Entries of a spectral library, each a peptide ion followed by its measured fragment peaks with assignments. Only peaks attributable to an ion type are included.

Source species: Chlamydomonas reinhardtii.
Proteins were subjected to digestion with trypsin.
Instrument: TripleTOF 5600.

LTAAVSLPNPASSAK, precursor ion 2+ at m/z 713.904
971.52[100] = y10
771.41[69] = y8
357.21[38] = b4
268.16[30] = b3-H2O
286.17[30] = b3
560.30[30] = y6
1070.59[23] = y11
197.13[15] = b2-H2O
215.14[15] = b2
244.13[15] = TAA internal
343.20[15] = TAAV internal
638.40[15] = b7-H2O
256.13[8] = PAS internal
325.18[8] = LPN internal
339.20[8] = b4-H2O
392.22[8] = y4
397.24[8] = VSLP internal
542.29[8] = y6-H2O
884.48[8] = y9
ID confidence: secure, 99%